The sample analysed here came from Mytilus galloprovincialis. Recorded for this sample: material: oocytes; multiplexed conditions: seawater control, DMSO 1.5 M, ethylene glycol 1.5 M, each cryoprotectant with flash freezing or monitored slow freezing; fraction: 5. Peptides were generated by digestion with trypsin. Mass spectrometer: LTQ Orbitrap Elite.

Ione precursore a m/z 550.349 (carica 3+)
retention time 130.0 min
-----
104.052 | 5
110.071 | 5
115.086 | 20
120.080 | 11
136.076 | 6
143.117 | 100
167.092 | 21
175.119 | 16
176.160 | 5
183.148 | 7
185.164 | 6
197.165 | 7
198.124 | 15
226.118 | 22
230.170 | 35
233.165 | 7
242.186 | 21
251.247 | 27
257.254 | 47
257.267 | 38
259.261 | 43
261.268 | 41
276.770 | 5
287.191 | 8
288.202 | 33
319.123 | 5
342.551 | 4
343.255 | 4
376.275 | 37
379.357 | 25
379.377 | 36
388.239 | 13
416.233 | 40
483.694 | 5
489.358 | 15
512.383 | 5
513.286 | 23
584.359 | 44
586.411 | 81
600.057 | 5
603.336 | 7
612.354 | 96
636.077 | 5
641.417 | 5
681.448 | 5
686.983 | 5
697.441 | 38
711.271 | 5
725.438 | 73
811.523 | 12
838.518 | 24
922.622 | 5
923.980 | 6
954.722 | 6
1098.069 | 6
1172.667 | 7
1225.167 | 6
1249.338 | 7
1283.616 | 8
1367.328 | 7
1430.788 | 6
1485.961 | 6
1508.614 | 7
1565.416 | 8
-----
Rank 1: [TMT6plex]-GEPVLIPQPIK[TMT6plex]
Probability correct: 99%
PTMs: a TMT 6/10/11-plex tag on the N-terminus and a TMT 6/10/11-plex tag on K11
Explained intensity: 43%
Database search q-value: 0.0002
Protein: Saposin (MGAL_10B011361, A0A8B6D0W8)
Species: Mytilus galloprovincialis
Observed mass: 1648.025 Da
Residues the ladder does not order: P7-Q8
Fragment annotation: cleaved tag at 230.170, b1 at 287.191, y1 at 376.275, a2 at 388.239, b2 at 416.233, y2 at 489.358, b3 at 513.286, a4 at 584.359, y3 at 586.411, b4 at 612.354, y4-NH3 at 697.441, b5 at 725.438, y5 at 811.523, b6 at 838.518